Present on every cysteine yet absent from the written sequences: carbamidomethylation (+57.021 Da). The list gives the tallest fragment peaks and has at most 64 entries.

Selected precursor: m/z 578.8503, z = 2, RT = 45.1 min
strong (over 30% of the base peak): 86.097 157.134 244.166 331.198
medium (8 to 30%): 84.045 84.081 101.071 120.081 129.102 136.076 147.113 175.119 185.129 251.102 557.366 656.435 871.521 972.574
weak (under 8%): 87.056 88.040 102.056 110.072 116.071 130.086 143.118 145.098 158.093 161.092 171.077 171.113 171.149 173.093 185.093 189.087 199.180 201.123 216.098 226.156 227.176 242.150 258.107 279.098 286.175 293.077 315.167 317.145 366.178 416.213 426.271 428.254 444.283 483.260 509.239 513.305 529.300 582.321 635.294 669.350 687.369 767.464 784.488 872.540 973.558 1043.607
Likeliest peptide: LATSQVLLSPK (confidence 99%)
Modified residues: none | Formula: C52H93N13O16 | Intensity explained: 79% | Bonds covered: 10 of 10 | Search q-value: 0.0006 | Precursor neutral mass: 1155.686 Da | Residues the ladder does not order: none
Peak assignments:
ion	m/z
imm(Q-17)	84.045
imm(K-17)	84.081
imm(L/I)	86.097
imm(Q)	101.071
y1-18	129.102
y1-17	130.086
internal AT-28	145.098
y1	147.113
a2	157.134
internal TS-28	161.092
internal TS-18	171.077
internal AT	173.093
internal SP	185.093
b2	185.129
internal TS	189.087
internal LL-28	199.180
internal LS	201.123
internal SQ	216.098
y2-18	226.156
internal LL	227.176
y2	244.166
b3	286.175
internal SQV	315.167
internal TSQ	317.145
y3	331.198
internal TSQV	416.213
y4-18	426.271
y4	444.283
b5-18	483.260
y10-18(2+)	513.305
y5	557.366
b6-18	582.321
y6	656.435
y7-17	767.464
y7	784.488
y8	871.521
y9	972.574
y10	1043.607

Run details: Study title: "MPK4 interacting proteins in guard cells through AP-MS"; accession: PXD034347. Sample origin: Arabidopsis thaliana. Experimental condition: treatment: bait: anti-FLAG immunoprecipitation; extract: anti-FLAG immunoprecipitate. Proteolysis: trypsin. MS/MS on Q Exactive, fragmentation by HCD.